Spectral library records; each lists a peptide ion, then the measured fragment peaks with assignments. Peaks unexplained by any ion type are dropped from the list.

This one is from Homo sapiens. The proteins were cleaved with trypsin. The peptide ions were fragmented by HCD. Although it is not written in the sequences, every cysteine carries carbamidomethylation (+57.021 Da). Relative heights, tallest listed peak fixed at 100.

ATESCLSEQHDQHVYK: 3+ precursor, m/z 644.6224
(110.071,30.1) = imm. H
(129.102,51.2) = y1-18
(130.086,24.9) = y1-17
(133.043,27.5) = imm. C(cam)
(136.076,10.4) = imm. Y
(145.097,79.6) = a2
(147.113,51.9) = y1
(155.082,56.4) = b2-18
(173.092,61.2) = b2
(173.129,15.2) = int(LS-28)
(201.123,12.7) = int(LS)
(203.103,38.0) = int(TE-28)
(213.087,14.0) = int(TE-18)
(217.082,11.1) = int(ES)
(231.098,22.2) = int(TE)
(248.070,36.9) = int(SC)
(284.124,26.9) = b3-18
(292.166,14.1) = y2-18
(310.176,100.0) = y2
(359.102,37.3) = int(ESC-18)
(361.154,14.4) = int(SCL)
(377.112,13.3) = int(ESC)
(381.153,10.0) = int(QHD)
(409.244,29.4) = y3
(519.249,10.8) = y8-17(2+)
(546.303,20.1) = y4
(635.794,48.8) = y10(2+)
(674.362,21.0) = y5
(692.335,24.7) = y11(2+)
(772.351,14.9) = y12(2+)
(772.851,16.4) = y12(2+) M+1
(789.391,28.0) = y6
(815.869,39.9) = y13(2+)
(871.883,11.4) = y14-17(2+)
(880.390,15.9) = y14(2+)
(926.449,33.2) = y7
(1037.486,10.2) = y8-17
(1054.507,10.1) = y8
(1183.548,13.1) = y9
(1270.581,39.0) = y10
(1383.660,10.6) = y11
ID confidence: firm

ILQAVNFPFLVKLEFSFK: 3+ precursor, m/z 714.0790
(101.071,41.7) = imm. Q
(120.080,26.4) = imm. F
(129.102,23.8) = y1-18
(143.118,9.7) = int(AV-28)
(147.113,17.6) = y1
(171.113,10.2) = int(AV)
(172.109,13.6) = int(QA-28)
(199.181,100.0) = a2
(200.103,27.3) = int(QA)
(214.119,24.6) = int(VN)
(227.176,46.0) = b2
(242.151,28.0) = int(LQ)
(245.130,11.0) = int(FP)
(285.156,35.4) = int(AVN)
(294.183,16.7) = y2
(299.172,23.2) = int(QAV)
(313.190,13.4) = int(LQA)
(355.235,28.4) = b3
(358.217,9.5) = int(PFL)
(381.217,8.7) = y3
(426.274,14.1) = b4
(528.288,15.1) = y4
(657.328,12.7) = y5
(677.893,94.6) = y11(2+)
(751.439,19.0) = y12(2+)
(770.429,17.3) = y6
(808.453,25.4) = y13(2+)
(849.488,9.4) = y14-17(2+)
(857.992,28.1) = y14(2+)
(893.496,34.8) = y15(2+)
(898.501,23.6) = y7
(948.545,13.5) = y16-18(2+)
(949.029,18.2) = y16-17(2+)
(957.542,17.9) = y16(2+)
(997.589,20.4) = y8
(1110.668,15.5) = y9
(1257.753,15.9) = y10
(1354.777,99.8) = y11
(1615.914,17.9) = y13
ID confidence: firm